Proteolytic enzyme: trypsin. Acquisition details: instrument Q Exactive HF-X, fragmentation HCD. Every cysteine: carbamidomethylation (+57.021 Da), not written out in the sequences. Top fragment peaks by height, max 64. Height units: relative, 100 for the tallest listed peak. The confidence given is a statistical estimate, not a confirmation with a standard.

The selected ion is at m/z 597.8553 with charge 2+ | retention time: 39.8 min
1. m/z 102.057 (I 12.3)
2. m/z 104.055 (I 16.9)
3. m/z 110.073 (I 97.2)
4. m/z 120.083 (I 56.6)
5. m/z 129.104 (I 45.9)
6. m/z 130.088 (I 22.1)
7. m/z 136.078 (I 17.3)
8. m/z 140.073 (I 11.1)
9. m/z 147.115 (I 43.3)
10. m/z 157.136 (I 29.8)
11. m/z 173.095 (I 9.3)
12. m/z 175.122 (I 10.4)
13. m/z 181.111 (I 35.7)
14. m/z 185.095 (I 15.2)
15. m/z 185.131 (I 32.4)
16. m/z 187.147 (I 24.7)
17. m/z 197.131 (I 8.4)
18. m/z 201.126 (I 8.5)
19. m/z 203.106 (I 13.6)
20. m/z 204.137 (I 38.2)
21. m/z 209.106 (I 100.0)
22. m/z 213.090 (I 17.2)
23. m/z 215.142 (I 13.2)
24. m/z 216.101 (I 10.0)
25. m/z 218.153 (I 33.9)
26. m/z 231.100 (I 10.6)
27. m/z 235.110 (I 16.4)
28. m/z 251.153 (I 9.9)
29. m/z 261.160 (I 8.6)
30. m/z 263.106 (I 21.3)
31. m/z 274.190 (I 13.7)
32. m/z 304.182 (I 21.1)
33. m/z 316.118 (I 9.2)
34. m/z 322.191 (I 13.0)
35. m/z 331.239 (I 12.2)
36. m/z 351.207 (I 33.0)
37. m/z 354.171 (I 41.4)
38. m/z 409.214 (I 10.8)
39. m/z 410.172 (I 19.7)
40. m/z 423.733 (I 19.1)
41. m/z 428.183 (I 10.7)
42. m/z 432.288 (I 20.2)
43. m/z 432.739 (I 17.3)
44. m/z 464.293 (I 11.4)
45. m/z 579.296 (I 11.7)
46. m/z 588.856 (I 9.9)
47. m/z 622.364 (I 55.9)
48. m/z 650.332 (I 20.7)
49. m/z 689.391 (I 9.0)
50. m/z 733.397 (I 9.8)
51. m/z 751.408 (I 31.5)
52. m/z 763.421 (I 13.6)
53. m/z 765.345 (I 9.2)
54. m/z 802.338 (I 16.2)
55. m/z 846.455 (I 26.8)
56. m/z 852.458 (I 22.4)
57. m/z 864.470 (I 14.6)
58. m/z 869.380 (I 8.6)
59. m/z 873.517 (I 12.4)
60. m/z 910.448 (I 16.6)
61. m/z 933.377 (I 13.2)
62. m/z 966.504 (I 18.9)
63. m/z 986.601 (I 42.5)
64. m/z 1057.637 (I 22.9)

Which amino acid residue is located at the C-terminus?
Lysine, written K.

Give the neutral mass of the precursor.
Take the m/z, subtract 1.00728, multiply what remains by 2, and you get 1193.696 Da.

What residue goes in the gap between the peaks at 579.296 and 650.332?
Taking the difference yields 71.036, in agreement with alanine (A), residue mass 71.037.

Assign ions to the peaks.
[(147.115, "y1 +K"), (218.153, "y2 +A"), (331.239, "y3 +L"), (432.288, "y4 +T"), (873.517, "y8"), (986.601, "y9 +L"), (1057.637, "y10 +A"), (209.106, "b2 +HA"), (322.191, "b3 +L"), (579.296, "b5 +QE"), (650.332, "b6 +A"), (763.421, "b7 +I"), (864.470, "b8 +T"), (432.739, "b8(2+)"), (129.104, "y1-H2O"), (130.088, "y1-NH3"), (201.126, "y2-NH3"), (304.182, "b3-H2O"), (846.455, "b8-H2O"), (423.733, "b8-H2O(2+)"), (181.111, "a2"), (157.136, "AL-CO internal"), (185.131, "AL internal"), (187.147, "IT-CO internal"), (197.131, "IT-H2O internal"), (215.142, "IT internal"), (102.057, "E immonium"), (110.073, "H immonium")]

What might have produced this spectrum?
HALQEAITLAK
ID confidence: 99%
Probably mixed in: ETNTEGTLFGK, 2+, precursor 598.80. Ions: y2 204.137, b2 231.100, y3 351.207, y4 464.293, y6 622.364, y7 751.408, y8 852.458, y9 966.504